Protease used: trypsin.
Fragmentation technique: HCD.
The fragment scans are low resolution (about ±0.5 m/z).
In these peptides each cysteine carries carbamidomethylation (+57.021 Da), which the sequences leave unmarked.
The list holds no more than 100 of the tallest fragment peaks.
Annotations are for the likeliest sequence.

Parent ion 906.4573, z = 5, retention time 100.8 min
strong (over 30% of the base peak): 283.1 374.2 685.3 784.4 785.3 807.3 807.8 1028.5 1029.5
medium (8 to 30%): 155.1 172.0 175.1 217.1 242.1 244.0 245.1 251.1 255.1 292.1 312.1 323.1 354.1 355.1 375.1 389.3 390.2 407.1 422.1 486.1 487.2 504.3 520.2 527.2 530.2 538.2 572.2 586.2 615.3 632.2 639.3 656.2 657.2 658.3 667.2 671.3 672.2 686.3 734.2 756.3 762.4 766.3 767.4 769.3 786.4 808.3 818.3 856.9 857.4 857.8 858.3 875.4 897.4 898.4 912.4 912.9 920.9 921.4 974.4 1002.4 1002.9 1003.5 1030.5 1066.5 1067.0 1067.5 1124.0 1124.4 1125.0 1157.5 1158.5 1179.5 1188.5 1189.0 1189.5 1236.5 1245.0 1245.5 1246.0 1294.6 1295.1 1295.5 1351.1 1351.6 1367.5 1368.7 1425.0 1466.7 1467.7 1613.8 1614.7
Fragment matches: 175.1 y1, 251.1 b2, 312.1 y2, 520.2 b5-H2O, 530.2 y4, 538.2 b5, 658.3 y5, 685.3 b6, 686.3 b6 13C, 766.3 b7-H2O, 784.4 b7, 785.3 b7 13C, 807.8 y13++, 818.3 y6, 856.9 y14++, 920.9 y15++, 1028.5 y8, 1029.5 y8 13C, 1066.5 b10, 1067.0 y17++, 1124.0 y18++, 1188.5 y19++, 1245.5 y20++, 1295.1 y21++, 1351.6 y22++, 1367.5 y11, 1466.7 y12, 1467.7 y12 13C, 1613.8 y13, 1614.7 y13 13C
Assignment: LHTDAFVPGQPFELQFLVLENEYQVFVNN[-17.0265]KPICQFAHR - tentative or LHTDAFVPGQPFELQFLVLENEYQVFVN[-17.0265]NKPICQFAHR - doubtful
Neutral mass: 4527.250 Da